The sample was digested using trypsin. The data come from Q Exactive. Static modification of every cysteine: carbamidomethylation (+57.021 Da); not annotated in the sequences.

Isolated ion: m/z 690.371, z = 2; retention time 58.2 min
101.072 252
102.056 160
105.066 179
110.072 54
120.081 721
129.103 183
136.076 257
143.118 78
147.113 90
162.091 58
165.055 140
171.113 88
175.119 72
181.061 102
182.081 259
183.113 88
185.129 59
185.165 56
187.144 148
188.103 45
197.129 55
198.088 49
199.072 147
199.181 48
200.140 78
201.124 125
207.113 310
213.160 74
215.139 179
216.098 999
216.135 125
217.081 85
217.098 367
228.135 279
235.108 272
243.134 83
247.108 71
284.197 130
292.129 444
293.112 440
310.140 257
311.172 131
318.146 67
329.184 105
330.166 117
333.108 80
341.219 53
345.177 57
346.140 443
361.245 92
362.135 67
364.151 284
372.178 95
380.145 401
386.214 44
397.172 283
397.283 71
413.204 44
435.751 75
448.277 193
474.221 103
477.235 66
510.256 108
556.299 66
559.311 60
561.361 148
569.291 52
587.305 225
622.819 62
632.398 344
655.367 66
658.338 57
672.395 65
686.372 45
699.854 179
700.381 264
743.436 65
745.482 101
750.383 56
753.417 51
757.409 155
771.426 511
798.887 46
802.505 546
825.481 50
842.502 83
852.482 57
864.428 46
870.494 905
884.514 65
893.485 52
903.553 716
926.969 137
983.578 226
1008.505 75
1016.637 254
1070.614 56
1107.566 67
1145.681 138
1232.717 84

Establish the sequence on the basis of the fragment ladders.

Precursor record: m/z 690.371 | charge 2+ | neutral mass 1378.727 Da.

y ions: C-terminus first, starting mass water plus a proton (19.018):
y1 182.081: +163.063 = Y
y2 310.140: +128.059 = Q
y3 397.172: +87.032 = S
y4 510.256: +113.084 = L/I
The whole peptide (MH+) lies 869.48 above the last y ion, matching an open gap

b series, read from the N-terminus, starting from a proton (1.007):
b2 216.135: +215.128 = perhaps K + S (order unknown)
b3 345.177: +129.042 = E
b4 474.221: +129.044 = E
b5 587.305: +113.084 = L/I
b6 700.381: +113.076 = L/I
b7 771.426: +71.045 = A
b8 870.494: +99.068 = V
b9 983.578: +113.084 = L/I
b10 1070.614: +87.036 = S
What is left from the last b ion to MH+ less water: 291.11 = perhaps Q + Y (order unknown)

Together the steps give [215.128]EELLAVLSQY, with each open stretch written as its mass. L stands for leucine or isoleucine, which have the same mass.

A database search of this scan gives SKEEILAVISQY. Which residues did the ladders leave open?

SK weighs 215.127, for the gap of 215.128.
Its calculated mass is 1378.734 Da, and the precursor gives 1378.727.

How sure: high, 90%
Identified fragments:
y1: 182.081
y2: 310.140
y3: 397.172
y4: 510.256
b2: 216.135
b3: 345.177
b4: 474.221
b5: 587.305
b6: 700.381
b7: 771.426
b7^2: 386.214
b8: 870.494
b8^2: 435.751
b9: 983.578
b10: 1070.614
y2-18: 292.129
y2-17: 293.112
y3-17: 380.145
b5-18: 569.291
b7-18: 753.417
b8-18: 852.482
a5: 559.311
a6: 672.395
a7: 743.436
a8: 842.502
internal LAV: 284.197
internal ISQ-18: 311.172
internal ISQ: 329.184
internal EEI: 372.178
internal ILAV: 397.283
immonium Q: 101.072
immonium E: 102.056
immonium Y: 136.076